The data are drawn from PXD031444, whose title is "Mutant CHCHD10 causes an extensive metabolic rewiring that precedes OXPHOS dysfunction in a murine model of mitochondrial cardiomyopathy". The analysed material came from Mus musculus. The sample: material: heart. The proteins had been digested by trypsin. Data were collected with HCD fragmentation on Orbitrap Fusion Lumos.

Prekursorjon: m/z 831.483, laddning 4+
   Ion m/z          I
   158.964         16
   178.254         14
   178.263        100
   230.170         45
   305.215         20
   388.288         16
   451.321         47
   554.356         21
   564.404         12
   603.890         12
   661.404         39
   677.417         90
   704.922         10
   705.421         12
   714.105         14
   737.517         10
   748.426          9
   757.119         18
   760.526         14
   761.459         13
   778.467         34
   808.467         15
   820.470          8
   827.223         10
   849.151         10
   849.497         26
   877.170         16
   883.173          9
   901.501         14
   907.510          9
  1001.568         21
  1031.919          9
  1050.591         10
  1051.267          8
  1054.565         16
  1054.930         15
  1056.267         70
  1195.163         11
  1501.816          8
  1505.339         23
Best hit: (+304.21)-K(+304.21)LQEVDSLWK(+304.21)EFETPEK(+304.21)
How sure: secure
Elemental formula: C128[13C]28H248N26[15N]8O43 | Monoisotopic mass: 3321.8967 Da | Matched intensity: 50% | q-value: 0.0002 | Protein: Nucleolar protein 58 (Nop58, Q6DFW4) | Protein positions: 21-37 | Organism: Mus musculus | Order not fixed by the main ion series: L2-E4, P15-E16
Assigned peaks: whole tag at 305.215; y1 at 451.321; b4^2 at 554.356; b5^2 at 603.890; b6^2 at 661.404; y3 at 677.417; b7^2 at 704.922; b7^2 M+1 at 705.421; b10^3 at 714.105; b1 at 737.517; b11^3 at 757.119; b8^2 at 761.459; y4 at 778.467; y8^2 at 808.467; precursor-NH3^4 at 827.223; b13^3 at 849.151; y9^2 at 901.501; y5 at 907.510; y11^2 at 1001.568; y6 at 1054.565